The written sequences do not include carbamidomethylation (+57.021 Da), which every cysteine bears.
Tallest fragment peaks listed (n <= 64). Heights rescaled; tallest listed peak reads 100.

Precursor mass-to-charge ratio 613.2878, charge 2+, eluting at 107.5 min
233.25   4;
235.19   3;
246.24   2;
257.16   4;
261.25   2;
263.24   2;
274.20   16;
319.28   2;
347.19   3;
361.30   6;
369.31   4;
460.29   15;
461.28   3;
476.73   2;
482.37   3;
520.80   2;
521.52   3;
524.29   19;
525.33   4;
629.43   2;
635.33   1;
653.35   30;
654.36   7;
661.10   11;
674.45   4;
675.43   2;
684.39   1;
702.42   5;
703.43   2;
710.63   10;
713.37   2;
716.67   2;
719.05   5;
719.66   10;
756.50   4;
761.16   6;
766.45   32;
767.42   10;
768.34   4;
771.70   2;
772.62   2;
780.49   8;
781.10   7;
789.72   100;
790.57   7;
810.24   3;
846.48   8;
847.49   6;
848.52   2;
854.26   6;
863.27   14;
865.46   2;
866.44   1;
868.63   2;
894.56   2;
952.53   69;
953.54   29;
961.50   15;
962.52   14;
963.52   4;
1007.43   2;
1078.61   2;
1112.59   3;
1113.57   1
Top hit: ICWLEYGER, secure
Elemental formula: C55H80N14O16S | Monoisotopic mass: 1224.5597 Da | Share of listed intensity explained: 48% | Cleavages seen: 6 of 8 | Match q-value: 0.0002 | From protein: Urocanate hydratase (hutU, Q6MJM2) | Protein's organism: Bdellovibrio bacteriovorus | Order not fixed by the main ion series: G7-R9
Ions assigned: {"246.24": "a2", "257.16": "b2-NH3", "274.20": "b2", "361.30": "y3", "460.29": "b3", "461.28": "b3 iso1", "524.29": "y4", "525.33": "y4 iso1", "653.35": "y5", "654.36": "y5 iso1", "674.45": "a5", "684.39": "b5-H2O", "702.42": "b5", "703.43": "b5 iso1", "766.45": "y6", "767.42": "y6 iso1", "865.46": "b6", "866.44": "b6 iso1", "952.53": "y7", "953.54": "y7 iso1", "1112.59": "y8", "1113.57": "y8 iso1"}

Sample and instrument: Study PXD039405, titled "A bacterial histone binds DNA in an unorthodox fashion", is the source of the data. Conditions of this sample: organism: Bdellovibrio bacteriovorus; material: cells; extract: sucrose gradient top fraction (soluble cytosolic proteins); method: LTQ Orbitrap Velos, CID, 120 min stepped gradient. Peptides were produced with trypsin as the protease. Precursor fragmentation: CID. Fragment m/z values are accurate only to about 0.5.